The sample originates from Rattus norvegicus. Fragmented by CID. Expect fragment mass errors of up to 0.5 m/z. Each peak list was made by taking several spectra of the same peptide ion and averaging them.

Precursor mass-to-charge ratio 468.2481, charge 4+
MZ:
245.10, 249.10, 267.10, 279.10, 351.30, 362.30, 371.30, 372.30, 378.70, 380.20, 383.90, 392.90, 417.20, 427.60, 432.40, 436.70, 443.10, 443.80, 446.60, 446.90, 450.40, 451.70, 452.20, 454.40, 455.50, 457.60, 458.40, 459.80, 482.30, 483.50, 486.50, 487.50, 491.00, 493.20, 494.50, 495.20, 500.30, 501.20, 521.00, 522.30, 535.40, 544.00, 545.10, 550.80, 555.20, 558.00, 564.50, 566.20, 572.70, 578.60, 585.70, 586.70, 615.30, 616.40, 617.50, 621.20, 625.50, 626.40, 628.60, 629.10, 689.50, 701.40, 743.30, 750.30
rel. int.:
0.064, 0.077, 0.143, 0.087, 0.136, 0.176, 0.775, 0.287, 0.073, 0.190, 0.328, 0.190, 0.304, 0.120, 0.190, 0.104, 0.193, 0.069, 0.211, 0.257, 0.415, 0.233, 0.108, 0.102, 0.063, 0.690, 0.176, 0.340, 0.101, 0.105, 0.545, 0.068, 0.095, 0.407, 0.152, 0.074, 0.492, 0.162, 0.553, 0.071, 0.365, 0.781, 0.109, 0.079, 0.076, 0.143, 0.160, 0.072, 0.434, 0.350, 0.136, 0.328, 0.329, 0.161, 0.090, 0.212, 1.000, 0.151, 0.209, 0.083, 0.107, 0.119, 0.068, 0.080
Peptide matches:
  HELIKYDVEKDEPVR: almost certain
Residues whose order the peaks leave open: P13-R15
Fragment ions: 249.10 [b2-H2O], 267.10 [b2], 371.30 [y3], 380.20 [b3], 392.90 [b6^2], 436.70 [y7^2], 450.40 [b7^2], 457.60 [b11^3], 482.30 [y4-H2O], 486.50 [y8^2], 493.20 [b4], 500.30 [y4], 501.20 [y4 13C], 544.00 [y9^2], 564.50 [b9^2], 578.60 [y14^3], 615.30 [y5], 616.40 [y5 13C], 625.50 [y10^2], 628.60 [b10^2], 689.50 [y11^2], 743.30 [y6], 750.30 [b12^2]